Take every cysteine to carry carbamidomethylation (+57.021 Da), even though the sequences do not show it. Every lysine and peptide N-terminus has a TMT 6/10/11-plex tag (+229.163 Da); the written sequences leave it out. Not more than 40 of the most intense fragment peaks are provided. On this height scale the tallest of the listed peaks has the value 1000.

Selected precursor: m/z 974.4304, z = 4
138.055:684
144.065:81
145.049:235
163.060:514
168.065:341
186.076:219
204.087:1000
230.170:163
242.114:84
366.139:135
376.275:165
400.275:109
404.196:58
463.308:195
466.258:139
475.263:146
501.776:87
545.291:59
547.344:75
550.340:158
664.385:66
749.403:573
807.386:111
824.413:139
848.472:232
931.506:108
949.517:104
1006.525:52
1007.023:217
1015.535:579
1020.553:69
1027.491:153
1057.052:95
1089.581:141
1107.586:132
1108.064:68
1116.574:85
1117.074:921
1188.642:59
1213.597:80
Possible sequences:
  GIFSDVTASVCN[Glycan:HexNAc2Hex9]SSK (good, 90%)
Mods: an N-glycan of composition HexNAc2Hex9 on N12; Elemental formula: C151[13C]8H262N22[15N]2O84S; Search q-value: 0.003; From protein: Collagen alpha-6(VI) chain (COL6A6, A6NMZ7); Species: Homo sapiens
Identified fragments:
138.06 HexNAc fragment
144.07 HexNAc fragment
168.07 HexNAc-2H2O
186.08 HexNAc-H2O
204.09 HexNAc
230.17 intact tag
366.14 HexHexNAc
376.28 y1
400.28 b2
404.20 y5-NH3(2+)
463.31 y2
547.34 b3
550.34 y3
664.39 y4
749.40 b5
807.39 y5-NH3
824.41 y5
848.47 b6
931.51 b7-H2O
949.52 b7
1015.54 Y0(2+)
1020.55 b8
1089.58 b9-H2O
1107.59 b9
1117.07 Y1(2+)
1188.64 b10-H2O

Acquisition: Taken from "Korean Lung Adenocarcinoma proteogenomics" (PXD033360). The sample was sourced from Homo sapiens. The sample: material: lung tissue; clinical group: never-smoker lung adenocarcinoma without EGFR or ALK alteration; extract: tryptic peptides, high-pH reversed-phase fraction, global proteome; fraction: 6. The proteins had been digested by trypsin. Spectra from Q Exactive, fragmentation method HCD.